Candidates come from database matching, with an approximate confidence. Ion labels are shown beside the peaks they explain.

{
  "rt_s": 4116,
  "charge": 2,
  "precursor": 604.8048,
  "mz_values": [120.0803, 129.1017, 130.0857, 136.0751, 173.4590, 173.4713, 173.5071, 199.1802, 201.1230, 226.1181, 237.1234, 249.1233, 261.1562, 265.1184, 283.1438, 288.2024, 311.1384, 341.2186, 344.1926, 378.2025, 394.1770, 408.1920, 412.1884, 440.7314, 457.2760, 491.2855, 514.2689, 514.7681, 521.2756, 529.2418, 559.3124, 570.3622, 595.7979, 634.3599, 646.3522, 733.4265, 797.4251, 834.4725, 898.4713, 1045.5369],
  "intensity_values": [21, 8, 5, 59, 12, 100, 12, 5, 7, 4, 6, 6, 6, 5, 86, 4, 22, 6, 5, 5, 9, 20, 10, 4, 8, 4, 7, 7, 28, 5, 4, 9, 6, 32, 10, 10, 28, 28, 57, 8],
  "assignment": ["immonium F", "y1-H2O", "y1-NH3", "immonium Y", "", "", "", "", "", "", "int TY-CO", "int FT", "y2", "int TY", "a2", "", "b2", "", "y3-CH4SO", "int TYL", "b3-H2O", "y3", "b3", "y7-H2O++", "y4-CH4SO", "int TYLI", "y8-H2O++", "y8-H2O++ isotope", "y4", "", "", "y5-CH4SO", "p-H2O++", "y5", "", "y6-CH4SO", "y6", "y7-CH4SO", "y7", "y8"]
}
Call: YFTYLIM(+15.99)NK
Match probability: 99%
Modified residues: oxidation on M7
Elemental formula: C58H85N11O15S
Monoisotopic mass: 1207.5947 Da
Precursor mass error: +0.3 ppm
Cleavages seen: 7 of 8
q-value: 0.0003
Precursor neutral mass: 1207.595 Da
Order not fixed by the main ion series: N8-K9

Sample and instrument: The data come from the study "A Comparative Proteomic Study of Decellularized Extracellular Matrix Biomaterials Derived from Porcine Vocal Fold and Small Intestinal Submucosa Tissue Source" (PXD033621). Organism: Sus scrofa. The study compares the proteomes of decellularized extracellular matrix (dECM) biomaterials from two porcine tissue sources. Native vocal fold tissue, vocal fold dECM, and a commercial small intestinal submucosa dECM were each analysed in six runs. Conditions of this sample: material: small intestinal submucosa; treatment: decellularized (commercial). enzyme=trypsin. Instrument used: Orbitrap Fusion.